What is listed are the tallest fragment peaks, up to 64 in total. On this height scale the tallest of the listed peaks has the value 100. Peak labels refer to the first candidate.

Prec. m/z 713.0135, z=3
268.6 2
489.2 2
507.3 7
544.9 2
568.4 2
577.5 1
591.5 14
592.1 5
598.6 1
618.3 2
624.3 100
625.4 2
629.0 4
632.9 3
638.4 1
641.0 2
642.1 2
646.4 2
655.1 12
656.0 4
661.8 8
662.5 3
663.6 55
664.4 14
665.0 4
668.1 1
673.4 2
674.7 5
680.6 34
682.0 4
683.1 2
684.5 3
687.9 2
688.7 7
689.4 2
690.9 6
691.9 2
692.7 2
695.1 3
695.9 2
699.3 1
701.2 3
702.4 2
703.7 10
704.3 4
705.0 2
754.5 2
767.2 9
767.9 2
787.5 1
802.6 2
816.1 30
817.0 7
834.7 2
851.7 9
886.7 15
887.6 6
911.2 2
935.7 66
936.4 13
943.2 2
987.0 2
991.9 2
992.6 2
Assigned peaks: y9^2+ = 632.9, y13^2+ = 816.1, y14^2+ = 851.7, y16^2+ = 935.7, y16^3+ = 624.3, b6 = 507.3, b8 = 701.2, y16-H3PO4^3+ or y15^3+ = 591.5, y12^2+ or y13-H3PO4^2+ = 767.2, y16-H3PO4^2+ or y15^2+ = 886.7, precursor-H3PO4^3+ = 680.6
Putative IDs:
- GPLPAAPPTAPERQPS[Phospho]WER (medium)
- GPLPAAPPT[Phospho]APERQPSWER (very low)
The doubt is over which residue is modified.
Protein: Reticulon-4 (Rtn4, Q99P72)
Protein positions: 90-108
Species: Mus musculus

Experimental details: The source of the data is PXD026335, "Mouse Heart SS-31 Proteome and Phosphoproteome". The sample is from Mus musculus. The sample: material: heart; extract: phosphopeptide enrichment (Fe-IMAC); method: LTQ Orbitrap Velos, CID ion trap MS/MS. Proteins were cut into peptides with trypsin. The technique used to fragment the peptides was CID. Expect fragment mass errors of up to 0.5 m/z.